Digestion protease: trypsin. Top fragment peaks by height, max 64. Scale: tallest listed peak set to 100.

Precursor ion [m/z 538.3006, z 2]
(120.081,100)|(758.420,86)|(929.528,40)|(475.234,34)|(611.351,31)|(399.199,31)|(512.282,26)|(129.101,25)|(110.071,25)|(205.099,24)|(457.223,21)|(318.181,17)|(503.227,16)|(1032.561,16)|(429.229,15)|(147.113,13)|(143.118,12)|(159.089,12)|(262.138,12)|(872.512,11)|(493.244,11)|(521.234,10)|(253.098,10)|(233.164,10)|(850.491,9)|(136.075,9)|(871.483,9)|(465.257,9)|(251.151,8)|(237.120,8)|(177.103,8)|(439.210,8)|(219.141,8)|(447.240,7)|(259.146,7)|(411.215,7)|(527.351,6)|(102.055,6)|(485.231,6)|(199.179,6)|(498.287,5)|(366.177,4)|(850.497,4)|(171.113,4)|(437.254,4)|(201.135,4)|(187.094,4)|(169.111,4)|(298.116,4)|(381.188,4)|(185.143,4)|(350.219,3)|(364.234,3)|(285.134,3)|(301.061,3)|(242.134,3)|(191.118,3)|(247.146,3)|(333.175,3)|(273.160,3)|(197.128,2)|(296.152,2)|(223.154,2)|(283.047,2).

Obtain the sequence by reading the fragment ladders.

Precursor neutral mass is 1074.587 Da (m/z 538.3006, charge state 2+).

Take water plus a proton (19.018) as the start and read the y series from the C-terminus:
y1 147.113: +128.095 = K
y2 262.138: +115.025 = D
y3 399.199: +137.061 = H
y4 512.282: +113.083 = L/I
y5 611.351: +99.069 = V
y6 758.420: +147.069 = F
Spacing between the final y ion and MH+: 317.17 = a gap, left open

Here is the b series, read from the N-terminus and starting from a proton (1.007):
b2 205.099: +204.092 = a gap that may be F + G (this step gives no order)
b3 318.181: +113.082 = L/I

The steps fix <gap 204.092>LFVLHDK, where a mass stands for residues that they leave open. L = Leu or Ile.

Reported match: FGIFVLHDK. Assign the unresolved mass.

- FG: calculated 204.090, observed 204.092
Whole peptide: calculated 1074.586 Da, measured 1074.587.

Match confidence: very high
Interpreted peaks: 110.071 imm. H, 120.081 imm. F, 129.101 y1-H2O, 143.118 int. GI-CO, 147.113 y1, 171.113 int. GI, 177.103 a2, 205.099 b2, 223.154 int. LH-CO, 247.146 int. FV, 251.151 int. LH, 262.138 y2, 318.181 b3, 350.219 int. VLH, 366.177 int. LHD, 381.188 y3-H2O, 399.199 y3, 447.240 b4-H2O, 512.282 y4, 611.351 y5, 758.420 y6